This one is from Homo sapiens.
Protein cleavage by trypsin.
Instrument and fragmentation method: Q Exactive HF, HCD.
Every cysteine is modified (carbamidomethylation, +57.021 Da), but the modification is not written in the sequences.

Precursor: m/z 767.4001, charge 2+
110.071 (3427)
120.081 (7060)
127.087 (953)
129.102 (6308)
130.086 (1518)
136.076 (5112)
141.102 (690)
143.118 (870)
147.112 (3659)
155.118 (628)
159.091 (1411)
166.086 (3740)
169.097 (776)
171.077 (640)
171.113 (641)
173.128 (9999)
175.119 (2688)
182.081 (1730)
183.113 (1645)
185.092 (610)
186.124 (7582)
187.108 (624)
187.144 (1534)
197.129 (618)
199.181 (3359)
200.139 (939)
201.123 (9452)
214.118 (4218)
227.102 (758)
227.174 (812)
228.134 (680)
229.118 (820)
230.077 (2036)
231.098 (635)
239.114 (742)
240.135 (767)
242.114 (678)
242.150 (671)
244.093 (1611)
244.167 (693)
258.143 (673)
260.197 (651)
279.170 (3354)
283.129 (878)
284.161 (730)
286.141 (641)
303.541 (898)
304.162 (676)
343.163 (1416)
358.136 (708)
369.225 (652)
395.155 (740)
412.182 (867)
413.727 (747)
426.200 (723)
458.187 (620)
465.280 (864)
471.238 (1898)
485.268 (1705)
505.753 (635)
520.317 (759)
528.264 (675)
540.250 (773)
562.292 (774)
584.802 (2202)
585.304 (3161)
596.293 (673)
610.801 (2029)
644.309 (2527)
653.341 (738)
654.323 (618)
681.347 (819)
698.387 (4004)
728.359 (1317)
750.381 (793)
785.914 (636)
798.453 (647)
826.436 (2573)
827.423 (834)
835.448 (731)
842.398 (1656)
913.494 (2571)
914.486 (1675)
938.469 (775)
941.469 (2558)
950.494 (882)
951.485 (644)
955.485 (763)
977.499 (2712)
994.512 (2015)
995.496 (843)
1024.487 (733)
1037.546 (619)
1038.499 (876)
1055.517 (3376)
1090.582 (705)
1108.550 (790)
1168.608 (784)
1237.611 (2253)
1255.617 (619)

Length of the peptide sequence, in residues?
13 amino acid residues.

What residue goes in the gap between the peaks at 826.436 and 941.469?
A residue mass of 115.027, that of aspartate (D), matches the observed gap of 115.033.

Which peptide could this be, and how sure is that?
NVKENIQDNISLF
Assignment confidence: 99%
Could also be: nothing close

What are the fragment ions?
186.124 -> a2, 120.081 -> F immonium, 214.118 -> b2, 698.387 -> b6, 166.086 -> y1, 1055.517 -> b9, 279.170 -> y2, 585.304 -> b5, 826.436 -> b7, 941.469 -> b8, 1237.611 -> b11-H2O, 584.802 -> b10++, 471.238 -> b8++, 343.163 -> internal-DNI, 1038.499 -> b9-NH3, 681.347 -> b6-NH3, 1168.608 -> b10, 413.727 -> b7++, 358.136 -> internal-QDN, 528.264 -> b9++, 1255.617 -> b11

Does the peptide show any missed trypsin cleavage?
1, on the C-terminal side of K3.

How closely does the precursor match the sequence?
The calculated m/z is 767.3990, so the error is +1.4 ppm.

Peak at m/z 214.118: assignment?
m/z 214.118 is identified as b2, representing the first 2 residues (NV), charge 1+.